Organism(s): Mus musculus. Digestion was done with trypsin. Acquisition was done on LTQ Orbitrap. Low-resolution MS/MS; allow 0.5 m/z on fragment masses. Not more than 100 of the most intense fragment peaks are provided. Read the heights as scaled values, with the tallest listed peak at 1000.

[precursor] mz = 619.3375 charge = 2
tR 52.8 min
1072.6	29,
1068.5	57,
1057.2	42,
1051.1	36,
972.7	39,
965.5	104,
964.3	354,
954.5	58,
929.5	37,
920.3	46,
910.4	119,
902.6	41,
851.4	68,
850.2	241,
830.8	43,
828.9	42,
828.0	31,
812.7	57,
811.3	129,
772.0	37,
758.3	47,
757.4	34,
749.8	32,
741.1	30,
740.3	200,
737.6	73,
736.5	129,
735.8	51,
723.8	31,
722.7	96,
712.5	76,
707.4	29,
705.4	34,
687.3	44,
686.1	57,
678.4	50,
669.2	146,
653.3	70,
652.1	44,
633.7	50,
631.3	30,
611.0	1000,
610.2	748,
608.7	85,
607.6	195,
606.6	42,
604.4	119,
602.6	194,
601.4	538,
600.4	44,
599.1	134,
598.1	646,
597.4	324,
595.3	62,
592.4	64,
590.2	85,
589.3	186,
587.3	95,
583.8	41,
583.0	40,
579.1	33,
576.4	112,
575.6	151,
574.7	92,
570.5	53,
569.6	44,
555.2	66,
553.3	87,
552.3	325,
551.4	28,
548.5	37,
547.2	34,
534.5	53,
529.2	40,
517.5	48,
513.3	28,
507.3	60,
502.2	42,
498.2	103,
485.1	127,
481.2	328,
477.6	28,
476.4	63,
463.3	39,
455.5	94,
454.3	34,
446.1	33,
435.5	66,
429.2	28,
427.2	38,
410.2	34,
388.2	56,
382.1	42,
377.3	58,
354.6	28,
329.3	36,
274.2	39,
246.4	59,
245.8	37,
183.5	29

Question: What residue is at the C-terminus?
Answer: Residue: lysine (K).

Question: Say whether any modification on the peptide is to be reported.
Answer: Yes, carbamidomethylation on C1 and a heavy SILAC label on K11.

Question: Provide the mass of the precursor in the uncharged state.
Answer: The value is 1236.660 Da, the product of (m/z − 1.00728) and 2.

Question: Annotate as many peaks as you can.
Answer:
y4: 481.2
y5: 552.3
y7: 736.5
y8: 850.2
y9: 964.3
b2: 274.2
b3: 388.2
b4: 502.2
b6: 686.1
b7: 757.4
y4-H2O: 463.3
b4-NH3: 485.1
b6-NH3: 669.2
b7-NH3: 740.3
a5: 587.3
prec-H2O(2+): 610.2
y5 13C: 553.3
y7 13C: 737.6
b7-NH3 13C: 741.1
y8 13C: 851.4

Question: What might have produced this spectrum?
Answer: C[Carbamidomethyl]LNNLAASQLK[Label:13C(6)] (prob. 98%)

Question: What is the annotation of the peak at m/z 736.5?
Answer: m/z 736.5, ion y7, the last 7 residues (LAASQLK), charge 1+.

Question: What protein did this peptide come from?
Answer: Peptidyl-prolyl cis-trans isomerase FKBP8 (Fkbp8, O35465), residues 264 to 274.

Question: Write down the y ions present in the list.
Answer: y4, y5, y7, y8 and y9.